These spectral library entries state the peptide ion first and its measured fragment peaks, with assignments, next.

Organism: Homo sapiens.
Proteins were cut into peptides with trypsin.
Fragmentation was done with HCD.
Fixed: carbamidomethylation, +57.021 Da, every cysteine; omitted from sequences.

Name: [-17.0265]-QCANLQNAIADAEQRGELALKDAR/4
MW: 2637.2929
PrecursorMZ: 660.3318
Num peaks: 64
110.071 11
120.080 28
129.066 23
129.102 12
136.076 18
141.066 8
143.118 7
157.133 10
158.093 15 y1-NH3
159.091 11
169.096 6
175.119 19 y1
186.087 23 internal-AN
187.144 6
200.140 11 internal-NL-CO
215.140 7
224.104 7
228.133 9 internal-NL
242.151 7 internal-LQ
244.075 15 a2
246.156 63 y2
252.099 9
254.151 7
272.070 49 b2
297.117 12
299.172 12 internal-ANL
314.145 7 internal-QNA
331.208 20
343.107 23 b3
382.208 6
410.205 7
412.127 17
446.236 10
457.151 18 b4
458.237 8
548.289 10 y15³⁺
570.233 26 b5
585.981 6 y16³⁺
586.324 7
595.294 9
602.350 10
605.301 6
628.850 7 y11²⁺
629.359 9
684.358 19
685.028 20
728.898 40 y13²⁺
775.417 7
786.406 36 y14²⁺
813.420 10 y15-NH3²⁺
821.927 100 y15²⁺
827.406 7
839.392 8
878.477 40 y16²⁺
878.967 27
903.958 9
913.986 13 y17²⁺
919.469 6
963.020 8
971.013 22 y18²⁺
971.513 30 y18²⁺+i
1026.510 8
1397.710 12
2478.494 7
Confidence: 99%

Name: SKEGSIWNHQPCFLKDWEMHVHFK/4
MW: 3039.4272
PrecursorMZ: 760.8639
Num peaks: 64
110.071 32 imm(H)
120.081 19 imm(F)
129.102 100 y1-H2O
129.115 3
130.065 3
130.086 5 y1-NH3
136.075 5
147.113 5 y1
159.091 11 imm(W)
171.112 3
173.056 3
175.119 6
198.124 4 b2-H2O
199.108 3 b2-NH3
216.134 16 b2
219.150 4
230.095 3 internal-PC-CO
258.091 4 internal-PC
272.124 5
274.104 3 internal-EGS
285.135 5 internal-HF
286.140 5
294.181 8 y2
327.167 4 b3-H2O
345.177 8 b3
380.167 3 internal-NHQ
405.161 6 internal-PCF
431.240 14 y3
462.269 4
520.248 3 b9²⁺
528.761 5
530.309 4 y4
566.247 3 internal-WNHQ
584.278 5 b10²⁺
667.356 6 y5
752.861 4
776.869 3
790.859 3
798.404 6 y6
799.390 3
806.361 4
823.388 4
824.382 4
842.399 4
869.736 4
907.426 4
927.446 6 y7
935.404 4
936.769 3
937.452 14 y14²⁺
942.772 4
952.431 6
992.966 7 y15-NH3²⁺
1039.483 5 b9
1071.017 3
1113.525 6 y8
1127.028 3 y17²⁺
1210.561 3 y9-H2O
1228.557 12 y9
1229.533 3
1230.580 3
1356.657 6 y10
1443.687 5
1444.663 4
Confidence: 99%

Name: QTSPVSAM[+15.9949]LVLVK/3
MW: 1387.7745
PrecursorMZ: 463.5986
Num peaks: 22
120.081 93
129.103 48 y1-H2O
130.087 50 y1-NH3
147.113 100 y1
169.135 48
181.940 33
184.600 36
185.165 55 internal-LV-CO
193.605 59
210.872 33
213.089 40 b2-NH3
213.161 80 internal-LV
230.114 48 b2
246.181 53 y2
299.135 46 b3-H2O
359.266 48 y3
458.335 38 y4
571.418 56 y5
597.201 35
808.220 34
876.526 41 y8
1023.399 36
Confidence: 99%